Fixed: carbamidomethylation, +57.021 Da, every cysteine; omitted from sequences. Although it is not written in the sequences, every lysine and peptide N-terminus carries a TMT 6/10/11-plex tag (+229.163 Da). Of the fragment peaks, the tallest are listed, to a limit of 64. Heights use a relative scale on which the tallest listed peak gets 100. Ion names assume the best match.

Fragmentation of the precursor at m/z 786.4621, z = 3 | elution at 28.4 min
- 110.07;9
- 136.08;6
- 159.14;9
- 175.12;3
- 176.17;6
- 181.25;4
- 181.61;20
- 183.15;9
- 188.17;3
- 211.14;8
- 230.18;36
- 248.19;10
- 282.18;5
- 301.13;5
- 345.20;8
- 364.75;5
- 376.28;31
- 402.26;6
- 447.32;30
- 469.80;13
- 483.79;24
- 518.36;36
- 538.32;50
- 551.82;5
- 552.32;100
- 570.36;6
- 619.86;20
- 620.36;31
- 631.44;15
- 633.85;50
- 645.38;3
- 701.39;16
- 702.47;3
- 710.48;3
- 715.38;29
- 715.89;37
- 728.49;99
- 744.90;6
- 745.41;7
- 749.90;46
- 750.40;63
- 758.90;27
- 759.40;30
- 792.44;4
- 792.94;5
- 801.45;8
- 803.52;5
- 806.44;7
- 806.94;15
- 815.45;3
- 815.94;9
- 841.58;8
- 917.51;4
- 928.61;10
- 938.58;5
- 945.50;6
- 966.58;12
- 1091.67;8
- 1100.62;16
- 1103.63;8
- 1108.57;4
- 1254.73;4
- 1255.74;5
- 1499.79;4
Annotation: 376.28 = y1 +K; 447.32 = y2 +A; 518.36 = y3 +A; 631.44 = y4 +L; 728.49 = y5 +P; 364.75 = y5++; 841.58 = y6 +L; 928.61 = y7 +S; 1091.67 = y8 +Y; 1254.73 = y9 +Y; 345.20 = b1 +D; 702.47 = b2 +K; 803.52 = b3 +T; 402.26 = b3++; 966.58 = b4 +Y; 483.79 = b4++; 1103.63 = b5 +H; 552.32 = b5++; 633.85 = b6++ +Y; 715.38 = b7++ +Y; 758.90 = b8++ +S; 815.45 = b9++ +L; 1499.79 = b8-NH3; 749.90 = b8-H2O++; 750.40 = b8-NH3++; 806.44 = b9-H2O++; 806.94 = b9-NH3++; 938.58 = a4; 110.07 = immonium H; 136.08 = immonium Y; 715.89 = b7++ isotope; 759.40 = b8++ isotope; 1255.74 = y9 isotope
Best match: DKTYHYYSLPLAAK (0.99)
Modified residues: only the fixed ones
Theoretical neutral mass: 2356.3400 Da
Error: +10.4 ppm
Explained intensity: 69%
Backbone bonds with an ion: 13 of 13
Observed mass: 2356.364 Da
Order not shown by the fragments: none

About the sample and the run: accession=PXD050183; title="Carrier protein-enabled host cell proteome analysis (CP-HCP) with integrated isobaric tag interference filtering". Species: Escherichia coli. Sample conditions: strain: DH5-alpha; material: cell lysate digest; medium: LB broth. The digesting enzyme was trypsin. Acquired on Orbitrap Fusion with HCD.